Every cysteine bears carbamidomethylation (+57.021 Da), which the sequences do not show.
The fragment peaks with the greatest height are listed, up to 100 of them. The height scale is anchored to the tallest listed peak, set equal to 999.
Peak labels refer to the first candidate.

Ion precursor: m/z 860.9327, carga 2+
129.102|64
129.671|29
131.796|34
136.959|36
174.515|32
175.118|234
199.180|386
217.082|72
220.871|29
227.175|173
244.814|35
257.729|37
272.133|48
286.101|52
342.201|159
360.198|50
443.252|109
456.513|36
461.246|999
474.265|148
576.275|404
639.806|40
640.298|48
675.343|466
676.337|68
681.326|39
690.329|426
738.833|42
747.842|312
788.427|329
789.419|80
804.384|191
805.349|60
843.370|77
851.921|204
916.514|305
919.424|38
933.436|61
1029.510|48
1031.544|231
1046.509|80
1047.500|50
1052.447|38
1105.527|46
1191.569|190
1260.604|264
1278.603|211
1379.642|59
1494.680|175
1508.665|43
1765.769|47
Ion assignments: 175.118 y1 +R | 360.198 y3 +AN | 461.246 y4 +T | 576.275 y5 +D | 675.343 y6 +V | 788.427 y7 +I | 916.514 y8 +K | 1031.544 y9 +D | 1191.569 y10 +C | 1278.603 y11 +S | 639.806 y11 2+ | 1379.642 y12 +T | 690.329 y12 2+ | 1494.680 y13 +D | 747.842 y13 2+ | 804.384 y14 2+ +L | 227.175 b2 +LL | 342.201 b3 +D | 443.252 b4 +T | 805.349 b7 +SCD | 933.436 b8 +K | 1046.509 b9 +I | 1260.604 b11 +VD | 681.326 b12 2+ +T | 272.133 y2-NH3 | 738.833 y13-H2O 2+ | 199.180 a2 | 851.921 parent-H2O 2+ | 217.082 internal-DT
Ranking:
#1 LLDTSCDKIVDTANR - confident
Monoisotopic mass: 1719.8461 Da
Error: +2.7 ppm
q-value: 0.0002
Precursor neutral mass: 1719.851 Da

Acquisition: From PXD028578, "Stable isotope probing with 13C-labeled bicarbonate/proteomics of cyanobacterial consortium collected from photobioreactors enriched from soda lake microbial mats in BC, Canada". The material is from Phormidium sp. OSCR. Conditions of this sample: material: cell pellet; treatment: 13C-bicarbonate (2% 13C); setting: stirred photobioreactor, 16:8 h light:dark. Digestion: trypsin. Instrument: Q Exactive; fragmentation: HCD.